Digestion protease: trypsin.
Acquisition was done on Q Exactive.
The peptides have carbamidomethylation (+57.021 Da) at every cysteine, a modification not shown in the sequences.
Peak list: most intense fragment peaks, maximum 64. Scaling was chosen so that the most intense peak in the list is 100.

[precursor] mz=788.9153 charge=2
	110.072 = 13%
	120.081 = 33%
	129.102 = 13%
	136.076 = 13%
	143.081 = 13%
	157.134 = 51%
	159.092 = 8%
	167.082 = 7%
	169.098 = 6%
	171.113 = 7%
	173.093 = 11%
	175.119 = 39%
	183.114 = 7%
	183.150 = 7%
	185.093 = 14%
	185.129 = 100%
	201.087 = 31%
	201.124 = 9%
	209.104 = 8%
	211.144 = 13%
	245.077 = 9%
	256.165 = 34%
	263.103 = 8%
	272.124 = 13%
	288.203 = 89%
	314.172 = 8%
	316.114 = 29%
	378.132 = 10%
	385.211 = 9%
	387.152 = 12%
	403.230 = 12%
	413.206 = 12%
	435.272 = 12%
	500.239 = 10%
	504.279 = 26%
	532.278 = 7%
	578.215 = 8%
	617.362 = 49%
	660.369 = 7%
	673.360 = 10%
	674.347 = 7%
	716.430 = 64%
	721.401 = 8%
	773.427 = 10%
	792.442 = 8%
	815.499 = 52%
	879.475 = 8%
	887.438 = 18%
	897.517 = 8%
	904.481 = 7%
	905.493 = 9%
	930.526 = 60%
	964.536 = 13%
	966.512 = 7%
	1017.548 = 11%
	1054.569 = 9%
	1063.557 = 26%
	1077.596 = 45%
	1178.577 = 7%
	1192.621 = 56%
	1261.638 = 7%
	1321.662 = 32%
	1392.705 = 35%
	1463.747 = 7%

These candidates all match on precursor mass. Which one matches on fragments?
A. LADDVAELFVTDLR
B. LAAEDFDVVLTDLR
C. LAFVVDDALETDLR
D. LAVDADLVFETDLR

B fits best. Matching b and y ions: 8 for A, 17 for B, 7 for C and 7 for D.

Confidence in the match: near certain
Fragment matches:
mz,ion
120.081,immonium F
143.081,internal AA
157.134,a2
173.093,internal AE-CO
175.119,y1
185.129,b2
201.087,internal AE
245.077,internal ED
256.165,b3
263.103,internal DF
272.124,internal AAE
288.203,y2
314.172,internal DVV
316.114,internal AED
378.132,internal DFD
385.211,b4
387.152,internal AAED
403.230,y3
500.239,b5
504.279,y4
617.362,y5
716.430,y6
815.499,y7
930.526,y8
1077.596,y9
1192.621,y10
1321.662,y11
1392.705,y12
1463.747,y13